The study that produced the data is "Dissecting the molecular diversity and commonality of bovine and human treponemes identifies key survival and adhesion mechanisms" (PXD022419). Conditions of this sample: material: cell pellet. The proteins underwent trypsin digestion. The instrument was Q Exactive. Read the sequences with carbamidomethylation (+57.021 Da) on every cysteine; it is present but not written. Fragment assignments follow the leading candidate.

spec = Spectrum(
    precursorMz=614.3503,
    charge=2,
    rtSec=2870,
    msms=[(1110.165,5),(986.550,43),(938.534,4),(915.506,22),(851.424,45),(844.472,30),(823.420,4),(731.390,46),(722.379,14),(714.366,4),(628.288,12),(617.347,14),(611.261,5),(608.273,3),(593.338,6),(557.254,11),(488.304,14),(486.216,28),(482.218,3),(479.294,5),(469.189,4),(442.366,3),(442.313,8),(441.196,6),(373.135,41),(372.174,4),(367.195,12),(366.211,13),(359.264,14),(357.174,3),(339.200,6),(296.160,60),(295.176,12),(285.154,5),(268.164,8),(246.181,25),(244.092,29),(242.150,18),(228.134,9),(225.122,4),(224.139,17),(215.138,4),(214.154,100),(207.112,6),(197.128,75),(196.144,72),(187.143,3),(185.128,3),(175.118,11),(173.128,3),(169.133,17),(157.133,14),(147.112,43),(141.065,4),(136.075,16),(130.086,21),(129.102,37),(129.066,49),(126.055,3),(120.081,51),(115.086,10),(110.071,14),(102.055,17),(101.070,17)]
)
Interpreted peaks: {"a1": 101.07, "imm. E": 102.06, "y1-18": 129.10, "y1-17": 130.09, "y1": 147.11, "int(IA-28)": 157.13, "int(IA)": 185.13, "a2": 214.15, "b2-18": 224.14, "b2-17": 225.12, "int(LN)": 228.13, "b2": 242.15, "int(NE)": 244.09, "y2": 246.18, "b3-18": 295.18, "b3-17": 296.16, "int(LNE)": 357.17, "y3": 359.26, "b4-18": 366.21, "b4-17": 367.20, "int(EEI)": 372.17, "int(NEE)": 373.14, "b5-18": 479.29, "int(LNEE)": 486.22, "y4": 488.30, "b6-18": 593.34, "y5": 617.35, "y6-17": 714.37, "b7-18": 722.38, "y6": 731.39, "y7": 844.47, "b8-18": 851.42, "y8": 915.51, "y9": 986.55}
Likeliest peptide: QIAALNEEIVK
Chance of being right: 99%
PTMs: none; Intensity explained: 65%; Protein match: Flagellar hook-associated protein 1 (HMPREF9195_00146, A0AA87TG18); Location: 185-195; Measured neutral mass: 1226.686 Da